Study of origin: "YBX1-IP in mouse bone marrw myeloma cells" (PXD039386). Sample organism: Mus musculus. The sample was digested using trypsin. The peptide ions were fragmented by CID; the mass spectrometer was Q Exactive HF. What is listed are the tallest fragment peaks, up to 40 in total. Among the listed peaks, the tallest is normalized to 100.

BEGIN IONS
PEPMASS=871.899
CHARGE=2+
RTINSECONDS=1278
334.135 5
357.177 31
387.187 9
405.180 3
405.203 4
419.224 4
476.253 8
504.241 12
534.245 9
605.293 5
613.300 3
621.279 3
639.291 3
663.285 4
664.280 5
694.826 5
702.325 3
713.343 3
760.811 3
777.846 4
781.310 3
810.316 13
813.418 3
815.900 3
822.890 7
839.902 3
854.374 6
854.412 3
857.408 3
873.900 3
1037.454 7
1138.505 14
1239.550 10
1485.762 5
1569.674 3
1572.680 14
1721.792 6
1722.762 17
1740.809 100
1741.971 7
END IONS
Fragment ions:
405.203 y3 +EEK
534.245 y4 +E
663.285 y5 +E
810.316 y6 +M[Oxidation]
1037.454 y8 +NL
1138.505 y9 +T
1239.550 y10 +T
357.177 b3 +[Carbamidomethyl]-VAE
504.241 b4 +F
605.293 b5 +T
387.187 y3-H2O
1569.674 y13-NH3
476.253 a4
839.902 precursor-CH4SO++
ID: [Carbamidomethyl]-VAEFTTNLM[Oxidation]EEEEK (prob. 0.55); alternatively VAE[Carbamidomethyl]FTTNLM[Oxidation]EEEEK (prob. 0.35)
The site of the modification is ambiguous.
Precursor neutral mass: 1741.783 Da